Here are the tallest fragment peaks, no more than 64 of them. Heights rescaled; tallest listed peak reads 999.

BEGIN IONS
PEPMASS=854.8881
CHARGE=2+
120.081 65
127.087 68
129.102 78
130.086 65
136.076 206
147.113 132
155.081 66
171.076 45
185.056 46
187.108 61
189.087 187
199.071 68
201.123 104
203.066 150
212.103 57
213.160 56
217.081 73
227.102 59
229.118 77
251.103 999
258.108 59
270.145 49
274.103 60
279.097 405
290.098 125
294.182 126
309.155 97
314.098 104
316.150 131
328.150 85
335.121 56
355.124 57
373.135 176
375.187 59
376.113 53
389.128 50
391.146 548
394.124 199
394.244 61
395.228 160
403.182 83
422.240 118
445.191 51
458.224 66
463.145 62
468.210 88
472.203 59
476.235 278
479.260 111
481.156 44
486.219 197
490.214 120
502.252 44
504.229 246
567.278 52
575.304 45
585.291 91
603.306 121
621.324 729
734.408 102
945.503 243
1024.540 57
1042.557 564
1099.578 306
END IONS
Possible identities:
- DYDSEGPPNLPETFK, 99%
Mods: none; Chemical formula: C76H109N17O28; Precursor error: -0.7 ppm; Matched intensity: 63%; Residues the ladder does not order: D1-Y2, P8-N9, P11-E12
Ions assigned: 120.08 = imm. F | 127.09 = int. GP-CO | 129.10 = y(1)-H2O | 130.09 = y(1)-NH3 | 136.08 = imm. Y | 147.11 = y(1) | 155.08 = int. GP | 185.06 = int. DS-H2O | 189.09 = int. SE-CO | 199.07 = int. SE-H2O | 203.07 = int. DS | 212.10 = int. PN | 217.08 = int. SE | 227.10 = int. PE | 251.10 = a(2) | 274.10 = int. SEG | 279.10 = b(2) | 294.18 = y(2) | 309.16 = int. PPN | 328.15 = int. PET | 376.11 = b(3)-H2O | 389.13 = int. DSEG | 394.12 = b(3) | 395.23 = y(3) | 422.24 = int. PPNL | 463.15 = b(4)-H2O | 481.16 = b(4) | 621.32 = y(5) | 734.41 = y(6) | 945.50 = y(8) | 1024.54 = y(9)-H2O | 1042.56 = y(9) | 1099.58 = y(10)

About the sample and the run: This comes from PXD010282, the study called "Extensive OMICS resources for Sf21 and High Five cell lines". The study covers Spodoptera frugiperda and Trichoplusia ni. Conditions of this sample: strain: Sf21; material: cells; extract: tryptic peptides, high pH reversed-phase prefractionated; method: MaxQuant Andromeda peak list, HCD FTMS. Digested with trypsin. Fragment m/z values are singly charged equivalents where a charge could be assigned, and as recorded otherwise.